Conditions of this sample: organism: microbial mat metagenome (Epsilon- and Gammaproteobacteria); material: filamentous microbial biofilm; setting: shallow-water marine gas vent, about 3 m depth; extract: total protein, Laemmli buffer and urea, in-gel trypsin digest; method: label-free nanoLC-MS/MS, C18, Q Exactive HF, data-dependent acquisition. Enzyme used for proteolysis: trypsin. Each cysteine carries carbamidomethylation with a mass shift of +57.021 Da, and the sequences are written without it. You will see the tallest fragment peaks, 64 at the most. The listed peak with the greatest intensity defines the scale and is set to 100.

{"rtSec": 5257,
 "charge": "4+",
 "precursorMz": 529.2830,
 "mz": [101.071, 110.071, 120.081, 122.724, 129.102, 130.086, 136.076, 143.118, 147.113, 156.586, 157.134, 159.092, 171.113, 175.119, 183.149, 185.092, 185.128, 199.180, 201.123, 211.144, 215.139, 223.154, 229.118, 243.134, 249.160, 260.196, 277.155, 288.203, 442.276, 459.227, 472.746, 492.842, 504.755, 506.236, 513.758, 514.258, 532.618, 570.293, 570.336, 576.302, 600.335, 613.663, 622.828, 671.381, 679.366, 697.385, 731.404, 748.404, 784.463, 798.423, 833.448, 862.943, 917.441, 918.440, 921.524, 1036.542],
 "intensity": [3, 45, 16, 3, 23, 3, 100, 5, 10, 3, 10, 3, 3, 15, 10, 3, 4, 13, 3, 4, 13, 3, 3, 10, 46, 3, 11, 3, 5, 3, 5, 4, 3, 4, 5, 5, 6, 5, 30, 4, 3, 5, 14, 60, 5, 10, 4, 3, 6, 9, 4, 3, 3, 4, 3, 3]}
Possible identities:
- YLLETHIHADHITGAGPLR [high]
Mods: none; Elemental formula: C95H148N28O27; Theoretical neutral mass: 2113.1069 Da; Precursor error: -1.9 ppm; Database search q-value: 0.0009
Ion assignments: 110.071 [immonium H], 136.076 [immonium Y], 175.119 [y1], 183.149 [PL-CO internal], 211.144 [PL internal], 215.139 [IT internal], 243.134 [LE internal], 249.160 [a2], 277.155 [b2], 288.203 [y2], 442.276 [y4], 532.618 [y15 3+], 570.336 [y6], 622.828 [y12 2+], 671.381 [y7], 679.366 [y13 2+], 784.463 [y8], 798.423 [y15 2+], 862.943 [y16 2+], 921.524 [y9], 1036.542 [y10]